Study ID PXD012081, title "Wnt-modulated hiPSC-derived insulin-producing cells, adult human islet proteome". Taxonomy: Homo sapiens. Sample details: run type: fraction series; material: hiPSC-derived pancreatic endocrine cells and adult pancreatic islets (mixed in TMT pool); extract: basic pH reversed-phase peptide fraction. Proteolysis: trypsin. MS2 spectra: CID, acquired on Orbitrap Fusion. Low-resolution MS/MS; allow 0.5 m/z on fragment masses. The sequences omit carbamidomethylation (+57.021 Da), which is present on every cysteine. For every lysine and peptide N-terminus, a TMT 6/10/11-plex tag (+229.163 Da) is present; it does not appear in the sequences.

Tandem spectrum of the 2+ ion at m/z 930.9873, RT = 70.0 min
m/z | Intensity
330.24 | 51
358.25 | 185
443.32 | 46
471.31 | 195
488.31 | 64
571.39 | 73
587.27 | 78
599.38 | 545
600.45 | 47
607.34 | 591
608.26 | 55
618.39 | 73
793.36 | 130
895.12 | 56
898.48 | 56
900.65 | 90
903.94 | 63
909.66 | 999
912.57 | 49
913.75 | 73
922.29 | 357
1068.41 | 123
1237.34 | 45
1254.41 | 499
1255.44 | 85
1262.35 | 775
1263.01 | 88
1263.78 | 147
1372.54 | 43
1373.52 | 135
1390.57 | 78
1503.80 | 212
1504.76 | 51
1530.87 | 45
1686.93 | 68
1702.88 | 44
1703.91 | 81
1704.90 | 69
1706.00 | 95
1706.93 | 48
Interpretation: QLQPNEEADYLGVR
Estimated confidence: very strong, 99%
Error: +1.1 ppm; Share of listed intensity explained: 61%; Source protein: Piezo-type mechanosensitive ion channel component 1 (PIEZO1, Q92508); Precursor neutral mass: 1859.960 Da; Order taken from the database: P4-E7, A8-D9, Y10-L11, G12-V13
Annotation: [(607.34, "y(5)"), (1262.35, "y(11)"), (1390.57, "y(12)"), (1503.80, "y(13)"), (358.25, "b(1)"), (471.31, "b(2)"), (599.38, "b(3)"), (1068.41, "b(7)"), (1254.41, "b(9)"), (1530.87, "b(11)"), (1686.93, "b(13)"), (1372.54, "y(12)-H2O"), (1373.52, "y(12)-NH3"), (330.24, "a(1)"), (443.32, "a(2)"), (571.39, "a(3)"), (793.36, "y(7) or b(5)-NH3"), (600.45, "b(3) iso1"), (608.26, "y(5) iso1"), (1255.44, "b(9) iso1"), (1504.76, "y(13) iso1")]